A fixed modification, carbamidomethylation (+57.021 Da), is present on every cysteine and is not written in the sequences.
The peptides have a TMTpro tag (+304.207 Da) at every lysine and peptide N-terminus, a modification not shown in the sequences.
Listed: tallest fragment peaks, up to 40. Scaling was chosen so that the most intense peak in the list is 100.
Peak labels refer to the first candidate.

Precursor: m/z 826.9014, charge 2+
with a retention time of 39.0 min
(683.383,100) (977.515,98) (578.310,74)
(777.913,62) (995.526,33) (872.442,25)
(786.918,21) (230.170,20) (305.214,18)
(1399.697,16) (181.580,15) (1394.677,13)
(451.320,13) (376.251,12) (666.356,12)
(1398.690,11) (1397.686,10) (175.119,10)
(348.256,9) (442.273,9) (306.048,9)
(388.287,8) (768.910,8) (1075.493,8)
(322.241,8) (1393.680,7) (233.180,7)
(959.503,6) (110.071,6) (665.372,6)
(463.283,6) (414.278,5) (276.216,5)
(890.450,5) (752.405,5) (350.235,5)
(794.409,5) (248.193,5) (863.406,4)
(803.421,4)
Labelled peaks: 175.119 is y1, 683.383 is y6, 1075.493 is y9, 376.251 is b1, 463.283 is b2, 578.310 is b3, 803.421 is b5, 665.372 is y6-H2O, 666.356 is y6-NH3, 752.405 is y7-H3PO4, 977.515 is y9-H3PO4, 872.442 is b6-H3PO4, 348.256 is a1, 777.913 is parent-H3PO4 2+, 305.214 is intact tag
Ranked matches:
  ASDPQS(ph)PPQVSR, 0.95
Molecular formula: C60[13C]7H111N18[15N]2O26P | Share of listed intensity explained: 64% | Cleavages seen: 6 of 11 | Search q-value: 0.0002 | Taxon: Mus musculus | Order not shown by the fragments: P4-Q5, P7-S11

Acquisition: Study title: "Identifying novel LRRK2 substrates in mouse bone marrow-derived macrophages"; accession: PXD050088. The sample was taken from Mus musculus. The study asks how the Parkinson's disease-linked LRRK2 G2019S variant, and a kinase-dead D1994A mutant, change LRRK2 substrate phosphorylation in mouse bone marrow-derived macrophages after lysosomal damage. Wild-type and mutant macrophages, untreated or treated with LLOMe, were compared by TMTpro 16-plex proteomics and phosphoproteomics with four replicates per condition. Enzyme used for proteolysis: trypsin. Fragment spectra were generated by HCD and measured on Orbitrap Eclipse.